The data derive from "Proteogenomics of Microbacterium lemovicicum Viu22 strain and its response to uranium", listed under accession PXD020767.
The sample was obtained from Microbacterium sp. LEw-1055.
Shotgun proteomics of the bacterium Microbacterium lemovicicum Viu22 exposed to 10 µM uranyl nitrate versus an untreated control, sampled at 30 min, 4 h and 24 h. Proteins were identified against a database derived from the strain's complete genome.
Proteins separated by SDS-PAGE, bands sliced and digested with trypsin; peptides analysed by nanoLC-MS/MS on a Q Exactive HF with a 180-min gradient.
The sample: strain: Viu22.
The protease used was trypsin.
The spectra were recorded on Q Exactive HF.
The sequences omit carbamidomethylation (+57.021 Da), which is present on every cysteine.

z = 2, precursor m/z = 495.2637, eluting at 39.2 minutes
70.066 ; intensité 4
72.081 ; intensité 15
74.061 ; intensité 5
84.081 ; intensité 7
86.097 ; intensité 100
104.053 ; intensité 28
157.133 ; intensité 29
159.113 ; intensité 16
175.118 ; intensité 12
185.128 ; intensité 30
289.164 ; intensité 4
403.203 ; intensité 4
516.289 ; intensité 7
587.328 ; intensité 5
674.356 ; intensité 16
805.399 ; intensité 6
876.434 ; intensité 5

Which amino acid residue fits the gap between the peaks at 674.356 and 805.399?
Gap of 131.043 observed, consistent with residue mass 131.040 for methionine (M).

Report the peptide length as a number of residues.
Number of residues: 10.

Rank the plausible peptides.
* IAMSALNGGR (confidence 0.99)

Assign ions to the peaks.
175.118 is y(1); 289.164 is y(3); 516.289 is y(5); 674.356 is y(7); 805.399 is y(8); 876.434 is y(9); 185.128 is b(2); 403.203 is b(4); 587.328 is b(6); 157.133 is a(2); 86.097 is Imm-L/I; 104.053 is Imm-M

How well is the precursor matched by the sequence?
The error is +0.5 ppm relative to the theoretical m/z of 495.2635.

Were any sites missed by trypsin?
None were missed.

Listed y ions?
y1, y3, y5, y7, y8 and y9.